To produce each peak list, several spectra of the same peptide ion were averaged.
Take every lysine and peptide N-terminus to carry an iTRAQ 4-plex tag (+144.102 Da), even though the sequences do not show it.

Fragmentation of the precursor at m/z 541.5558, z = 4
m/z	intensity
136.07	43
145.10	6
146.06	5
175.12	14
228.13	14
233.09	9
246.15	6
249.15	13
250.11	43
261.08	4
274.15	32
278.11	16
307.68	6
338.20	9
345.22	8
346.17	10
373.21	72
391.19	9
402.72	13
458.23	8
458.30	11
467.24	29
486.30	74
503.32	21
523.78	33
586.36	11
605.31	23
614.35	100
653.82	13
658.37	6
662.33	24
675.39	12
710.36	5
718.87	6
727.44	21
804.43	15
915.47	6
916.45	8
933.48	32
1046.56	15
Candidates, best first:
- EVIQILNYIEENNKR 99%
Mods: only the fixed ones; Elemental formula: C90[13C]6H159N25[15N]2O29; Bonds covered: 12 of 14; Order not shown by the fragments: N12-K14
Ion assignments: b_4 (614.35); b_3 (486.30); b_2 (373.21); internal NY-CO (250.11); Y immonium (136.07); y_7(2+) (523.78); b_1 (274.15); y_6 (933.48); y_6(2+) (467.24); y_9(2+) (662.33); y_8(2+) (605.31); b_5 (727.44); internal NY (278.11); y_5 (804.43); y_7 (1046.56); y_1 (175.12); internal LN (228.13); y_9-NH3(2+) (653.82); y_5(2+) (402.72); y_4 (675.39); a_3 (458.30); a_4 (586.36); internal LNY (391.19); y_4(2+) (338.20); y_6-NH3 (916.45); y_6-H2O(2+) (458.23); a_2 (345.22); a_1 (246.15); y_10(2+) (718.87); y_6-H2O (915.47); intact tag (145.10); y_4-NH3 (658.37); y_10-NH3(2+) (710.36)

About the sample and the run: The sample analysed here came from Plasmodium falciparum. Fragmentation used: HCD.